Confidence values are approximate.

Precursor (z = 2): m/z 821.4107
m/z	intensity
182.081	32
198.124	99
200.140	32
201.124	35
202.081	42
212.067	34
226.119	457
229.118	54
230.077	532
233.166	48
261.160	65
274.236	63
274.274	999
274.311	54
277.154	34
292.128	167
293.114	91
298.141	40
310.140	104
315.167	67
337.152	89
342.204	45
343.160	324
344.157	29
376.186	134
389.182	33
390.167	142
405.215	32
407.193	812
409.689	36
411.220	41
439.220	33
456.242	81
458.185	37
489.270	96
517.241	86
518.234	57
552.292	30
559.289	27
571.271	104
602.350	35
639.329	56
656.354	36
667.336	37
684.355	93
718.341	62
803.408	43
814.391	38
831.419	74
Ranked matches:
1. DNIIDLFLYQPQY: almost certain
PTMs: none
Calculated mass: 1640.8086 Da
Error: -1.1 ppm
Matched intensity: 70%
Bonds covered: 9 of 12
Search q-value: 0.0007
Organism: Mus musculus
Observed mass: 1640.807 Da
Cleavage: one end was not made by the enzyme
Order taken from the database: D1-N2, L8-Q10
Assigned peaks: y1 (182.081), y2 (310.140), y3 (407.193), b2 (230.077), b3 (343.160), b4 (456.242), b5 (571.271), b6 (684.355), b7 (831.419), y2-H2O (292.128), y2-NH3 (293.114), y3-H2O (389.182), y3-NH3 (390.167), y4-H2O (517.241), b2-H2O (212.067), b4-NH3 (439.220), b6-NH3 (667.336), b7-NH3 (814.391), a2 (202.081), a3 (315.167), internal QP-CO (198.124), internal ID-CO (201.124), internal QP (226.119), internal ID (229.118), internal LF-CO (233.166), internal LF (261.160), internal LY (277.154), internal IID (342.204), internal DLF (376.186), internal LYQ (405.215), internal IDLF (489.270)

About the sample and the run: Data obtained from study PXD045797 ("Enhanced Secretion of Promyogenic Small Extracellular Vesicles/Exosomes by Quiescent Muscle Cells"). The material is from Mus musculus. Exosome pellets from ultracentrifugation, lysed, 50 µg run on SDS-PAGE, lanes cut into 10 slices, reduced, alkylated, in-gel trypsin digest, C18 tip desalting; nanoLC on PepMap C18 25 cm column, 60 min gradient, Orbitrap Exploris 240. Experimental condition: strain: C2C12A2 myoblast subclone; material: small extracellular vesicles (exosomes) from culture supernatant; extract: ultracentrifugation exosome pellet, SDS-PAGE in-gel trypsin digest. The proteins underwent trypsin digestion. Tandem mass spectra were obtained on Orbitrap Exploris 240 by means of HCD fragmentation.